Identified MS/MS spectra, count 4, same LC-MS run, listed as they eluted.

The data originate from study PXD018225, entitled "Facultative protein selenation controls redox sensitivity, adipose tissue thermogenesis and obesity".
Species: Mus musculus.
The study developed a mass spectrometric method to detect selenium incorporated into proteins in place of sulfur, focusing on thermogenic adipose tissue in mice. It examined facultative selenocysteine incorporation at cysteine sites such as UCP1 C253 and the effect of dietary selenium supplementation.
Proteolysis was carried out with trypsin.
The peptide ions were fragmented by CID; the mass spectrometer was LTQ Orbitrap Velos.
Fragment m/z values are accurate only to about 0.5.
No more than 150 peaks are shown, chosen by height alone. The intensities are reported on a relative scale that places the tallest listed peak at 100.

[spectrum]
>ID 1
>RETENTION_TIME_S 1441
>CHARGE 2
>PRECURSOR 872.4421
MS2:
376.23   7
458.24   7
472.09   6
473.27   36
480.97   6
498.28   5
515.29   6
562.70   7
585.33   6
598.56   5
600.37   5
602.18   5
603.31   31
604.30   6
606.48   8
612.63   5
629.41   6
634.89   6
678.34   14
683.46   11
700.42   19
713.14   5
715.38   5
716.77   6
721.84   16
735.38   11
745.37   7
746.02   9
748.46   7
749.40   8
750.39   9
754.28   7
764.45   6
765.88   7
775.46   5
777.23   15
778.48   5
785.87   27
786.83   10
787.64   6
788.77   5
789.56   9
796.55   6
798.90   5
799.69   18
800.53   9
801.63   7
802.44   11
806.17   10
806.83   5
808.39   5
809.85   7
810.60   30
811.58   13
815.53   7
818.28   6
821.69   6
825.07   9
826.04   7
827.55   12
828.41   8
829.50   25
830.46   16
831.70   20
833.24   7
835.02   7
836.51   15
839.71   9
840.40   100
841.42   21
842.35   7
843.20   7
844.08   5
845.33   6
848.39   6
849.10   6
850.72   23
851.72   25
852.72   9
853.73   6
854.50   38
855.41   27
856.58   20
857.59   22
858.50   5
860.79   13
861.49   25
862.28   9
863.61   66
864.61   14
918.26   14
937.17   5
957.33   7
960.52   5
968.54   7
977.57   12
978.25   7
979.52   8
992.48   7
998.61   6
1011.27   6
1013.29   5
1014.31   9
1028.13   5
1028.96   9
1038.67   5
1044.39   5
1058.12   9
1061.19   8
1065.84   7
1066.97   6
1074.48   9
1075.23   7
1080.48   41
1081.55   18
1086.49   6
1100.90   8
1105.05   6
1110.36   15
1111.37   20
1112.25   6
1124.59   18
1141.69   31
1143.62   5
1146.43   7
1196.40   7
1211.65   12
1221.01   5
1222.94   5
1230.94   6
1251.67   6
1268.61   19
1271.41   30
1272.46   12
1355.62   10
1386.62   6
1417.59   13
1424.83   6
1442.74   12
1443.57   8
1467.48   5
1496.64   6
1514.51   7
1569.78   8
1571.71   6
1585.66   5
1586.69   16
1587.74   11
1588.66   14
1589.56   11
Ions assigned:
y_1 +K(+229.16): 376.23
y_2 +P: 473.27
y_3 +R: 629.41
y_4 +A: 700.42
y_6 +NY: 977.57
y_7 +F: 1124.59
y_8 +S: 1211.65
y_9 +G: 1268.61
y_10 +S: 1355.62
y_10^2: 678.34
y_11 +S: 1442.74
y_11^2: 721.84
y_12^2 +Q: 785.87
b_9: 1044.39
b_11 +AR: 1271.41
y_6-17: 960.52
y_9-17: 1251.67
b_6-18: 602.18
p-18^2: 863.61
b_11 isotope: 1272.46
y_11 isotope: 1443.57
Match: (+42.01)-MQSSGSFNYARPK(+229.16) (99%)
Theoretical neutral mass: 1742.8613 Da | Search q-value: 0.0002 | Residues whose order the peaks leave open: N8-Y9

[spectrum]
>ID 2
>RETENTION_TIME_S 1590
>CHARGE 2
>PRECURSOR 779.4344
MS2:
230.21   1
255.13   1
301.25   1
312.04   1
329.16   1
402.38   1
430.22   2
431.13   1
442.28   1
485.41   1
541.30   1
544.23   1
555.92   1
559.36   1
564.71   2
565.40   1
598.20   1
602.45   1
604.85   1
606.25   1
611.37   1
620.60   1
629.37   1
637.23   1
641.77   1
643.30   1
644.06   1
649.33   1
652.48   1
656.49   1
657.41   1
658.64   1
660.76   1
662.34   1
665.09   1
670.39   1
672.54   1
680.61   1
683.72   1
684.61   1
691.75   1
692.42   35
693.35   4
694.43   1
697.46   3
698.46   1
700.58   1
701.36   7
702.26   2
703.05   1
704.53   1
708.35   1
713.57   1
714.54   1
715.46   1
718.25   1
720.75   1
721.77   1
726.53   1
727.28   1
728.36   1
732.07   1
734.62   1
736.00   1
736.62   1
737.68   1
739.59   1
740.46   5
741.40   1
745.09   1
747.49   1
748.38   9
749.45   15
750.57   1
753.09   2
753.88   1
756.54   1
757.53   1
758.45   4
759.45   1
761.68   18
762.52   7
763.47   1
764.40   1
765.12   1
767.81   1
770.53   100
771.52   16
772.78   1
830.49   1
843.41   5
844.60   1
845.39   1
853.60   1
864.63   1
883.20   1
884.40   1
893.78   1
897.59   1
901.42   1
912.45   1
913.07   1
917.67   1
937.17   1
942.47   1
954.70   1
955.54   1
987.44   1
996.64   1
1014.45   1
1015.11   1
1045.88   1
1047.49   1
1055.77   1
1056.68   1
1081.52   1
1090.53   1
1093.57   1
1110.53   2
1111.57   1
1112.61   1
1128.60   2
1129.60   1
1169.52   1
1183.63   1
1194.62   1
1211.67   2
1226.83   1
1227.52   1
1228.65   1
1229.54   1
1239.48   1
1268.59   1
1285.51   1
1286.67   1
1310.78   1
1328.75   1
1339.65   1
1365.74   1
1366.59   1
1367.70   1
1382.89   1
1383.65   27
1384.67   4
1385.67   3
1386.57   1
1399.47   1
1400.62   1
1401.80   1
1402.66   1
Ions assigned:
b_2 +(+229.16)-AE: 430.22
b_6: 843.41
b_11: 1383.65
b_11^2: 692.42
p-18^2: 770.53
b_2 isotope: 431.13
b_6 isotope: 844.60
b_11 isotope: 1384.67
Match: (+229.16)-AENLGEVLRGDR (99%)
Theoretical neutral mass: 1556.8474 Da | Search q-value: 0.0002 | Residues whose order the peaks leave open: A1-E2, N3-E6, V7-D11

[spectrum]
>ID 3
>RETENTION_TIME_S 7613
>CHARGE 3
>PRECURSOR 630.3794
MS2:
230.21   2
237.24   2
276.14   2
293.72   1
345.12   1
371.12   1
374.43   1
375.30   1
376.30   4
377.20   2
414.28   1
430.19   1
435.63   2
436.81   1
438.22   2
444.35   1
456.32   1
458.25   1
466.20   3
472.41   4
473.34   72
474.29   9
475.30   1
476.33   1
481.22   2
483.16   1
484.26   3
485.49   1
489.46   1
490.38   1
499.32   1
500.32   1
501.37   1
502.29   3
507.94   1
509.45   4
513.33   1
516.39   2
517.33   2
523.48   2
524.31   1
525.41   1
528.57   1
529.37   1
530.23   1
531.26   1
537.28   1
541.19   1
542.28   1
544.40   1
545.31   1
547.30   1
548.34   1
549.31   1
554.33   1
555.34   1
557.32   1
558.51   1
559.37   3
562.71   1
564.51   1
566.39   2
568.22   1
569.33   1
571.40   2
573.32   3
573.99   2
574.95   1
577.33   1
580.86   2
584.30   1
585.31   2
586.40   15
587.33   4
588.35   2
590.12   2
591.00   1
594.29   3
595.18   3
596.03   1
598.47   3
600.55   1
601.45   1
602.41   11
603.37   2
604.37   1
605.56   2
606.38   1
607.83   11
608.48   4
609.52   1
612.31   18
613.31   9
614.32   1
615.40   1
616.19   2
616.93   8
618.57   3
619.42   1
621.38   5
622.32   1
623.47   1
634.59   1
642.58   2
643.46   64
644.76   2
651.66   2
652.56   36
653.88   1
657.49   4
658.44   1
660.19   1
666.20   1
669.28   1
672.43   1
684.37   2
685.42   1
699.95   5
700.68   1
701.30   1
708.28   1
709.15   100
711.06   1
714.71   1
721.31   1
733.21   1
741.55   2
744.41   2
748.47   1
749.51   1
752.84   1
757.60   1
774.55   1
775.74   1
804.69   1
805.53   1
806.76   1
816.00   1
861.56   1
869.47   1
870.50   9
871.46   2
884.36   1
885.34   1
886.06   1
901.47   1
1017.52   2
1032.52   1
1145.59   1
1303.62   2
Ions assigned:
y_1 +K(+229.16): 376.30
y_2 +P: 473.34
y_3 +L: 586.40
y_4 +A: 657.49
y_5 +S: 744.41
b_4: 684.37
b_6 +GE: 870.50
b_7^2 +F: 509.45
b_8^2 +Q: 573.32
b_9^2 +S: 616.93
b_10 +A: 1303.62
b_10^2: 652.56
b_11^2 +L: 709.15
b_9-18^2: 607.83
b_10-18^2: 643.46
b_11-18^2: 699.95
y_2 isotope: 474.29
y_3 isotope: 587.33
y_4 isotope: 658.44
b_4 isotope: 685.42
b_6 isotope: 871.46
Match: (+229.16)-IDLLGEFQSALPK(+229.16) (99%)
Theoretical neutral mass: 1888.1075 Da | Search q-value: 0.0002 | Residues whose order the peaks leave open: I1-L4, G5-E6

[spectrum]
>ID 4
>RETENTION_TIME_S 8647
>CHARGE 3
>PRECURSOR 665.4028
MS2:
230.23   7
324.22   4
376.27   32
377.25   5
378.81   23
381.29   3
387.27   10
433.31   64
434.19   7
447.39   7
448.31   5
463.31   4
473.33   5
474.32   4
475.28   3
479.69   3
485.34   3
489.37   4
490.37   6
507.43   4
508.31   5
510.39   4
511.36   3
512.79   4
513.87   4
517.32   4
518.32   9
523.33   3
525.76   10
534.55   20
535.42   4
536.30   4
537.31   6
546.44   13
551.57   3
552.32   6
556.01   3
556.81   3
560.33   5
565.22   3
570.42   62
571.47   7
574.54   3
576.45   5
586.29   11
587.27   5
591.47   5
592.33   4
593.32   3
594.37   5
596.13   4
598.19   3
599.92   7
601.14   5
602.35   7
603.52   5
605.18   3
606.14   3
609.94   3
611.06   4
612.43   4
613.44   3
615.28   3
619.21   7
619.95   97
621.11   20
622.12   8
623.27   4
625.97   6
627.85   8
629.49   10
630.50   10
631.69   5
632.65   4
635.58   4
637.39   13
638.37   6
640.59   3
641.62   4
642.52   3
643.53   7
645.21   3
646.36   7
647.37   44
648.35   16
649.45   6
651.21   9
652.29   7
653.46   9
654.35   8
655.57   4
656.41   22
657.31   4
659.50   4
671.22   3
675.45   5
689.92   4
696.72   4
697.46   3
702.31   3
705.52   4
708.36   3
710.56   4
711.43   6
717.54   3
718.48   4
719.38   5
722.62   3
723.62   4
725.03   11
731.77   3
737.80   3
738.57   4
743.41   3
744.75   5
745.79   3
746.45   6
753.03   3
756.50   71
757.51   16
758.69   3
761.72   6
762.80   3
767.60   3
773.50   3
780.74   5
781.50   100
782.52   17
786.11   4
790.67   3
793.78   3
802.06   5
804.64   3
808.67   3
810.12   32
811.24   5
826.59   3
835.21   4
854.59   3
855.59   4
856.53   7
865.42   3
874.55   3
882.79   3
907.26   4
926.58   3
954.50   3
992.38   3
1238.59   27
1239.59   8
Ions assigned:
y_1 +K(+229.16): 376.27
y_2 +G: 433.31
y_3 +I: 546.44
y_5 +PL: 756.50
y_5^2: 378.81
y_6 +V: 855.59
y_7 +A: 926.58
b_8^2: 570.42
b_9 +V: 1238.59
b_9^2: 619.95
b_11^2 +PL: 725.03
b_12^2 +I: 781.50
b_13^2 +G: 810.12
b_7-18^2: 525.76
y_1 isotope: 377.25
y_2 isotope: 434.19
y_5 isotope: 757.51
b_9 isotope: 1239.59
Match: (+229.16)-YWFAATVAVPLIGK(+229.16) (90%)
Theoretical neutral mass: 1993.1807 Da | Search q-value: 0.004 | Residues whose order the peaks leave open: Y1-V7, P10-L11